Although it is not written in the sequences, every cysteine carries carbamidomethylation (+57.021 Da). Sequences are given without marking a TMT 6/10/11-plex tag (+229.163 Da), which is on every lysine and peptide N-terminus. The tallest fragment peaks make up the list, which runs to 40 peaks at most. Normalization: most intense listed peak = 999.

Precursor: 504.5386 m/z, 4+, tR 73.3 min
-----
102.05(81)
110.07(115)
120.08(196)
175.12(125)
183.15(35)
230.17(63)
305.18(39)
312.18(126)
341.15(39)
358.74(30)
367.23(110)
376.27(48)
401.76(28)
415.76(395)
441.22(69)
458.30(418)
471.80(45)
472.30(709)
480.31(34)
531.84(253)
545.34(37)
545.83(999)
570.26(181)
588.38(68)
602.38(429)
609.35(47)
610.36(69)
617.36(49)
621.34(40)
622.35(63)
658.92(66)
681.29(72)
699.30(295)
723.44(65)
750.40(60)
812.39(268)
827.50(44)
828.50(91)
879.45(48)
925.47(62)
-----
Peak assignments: b5 2+ = 545.83, b4 2+ = 472.30, b6 2+ = 602.38, b3 2+ = 415.76, y5 = 699.30, y6 = 812.39, F immonium = 120.08, y4 = 570.26, y2 = 312.18, y1 = 175.12, H immonium = 110.07, E immonium = 102.05, y5-H2O = 681.29, y3 = 441.22, b7 2+ = 658.92, b8 2+ = 723.44, whole tag = 230.17, y7 = 925.47, y5-H2O 2+ = 341.15, b2 2+ = 358.74
Sequences that fit:
1) KENLFILEEEHR (high)
Chemical formula: C85[13C]8H149N21[15N]2O26; Calculated mass: 2014.1253 Da; Cleavages seen: 10 of 11; From protein: Formimidoyltransferase-cyclodeaminase (FTCD, A0ABI8AES8); Organism: Felis catus; Observed mass: 2014.125 Da; Residues whose order the peaks leave open: K1-E2

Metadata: The biological source of the sample is Felis catus. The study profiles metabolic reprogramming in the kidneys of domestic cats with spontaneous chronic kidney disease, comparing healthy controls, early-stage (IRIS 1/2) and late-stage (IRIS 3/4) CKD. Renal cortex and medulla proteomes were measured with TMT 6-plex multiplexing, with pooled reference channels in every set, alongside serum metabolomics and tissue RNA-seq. Conditions of this sample: material: kidney cortex. Digest: trypsin. Run on Orbitrap Fusion Lumos.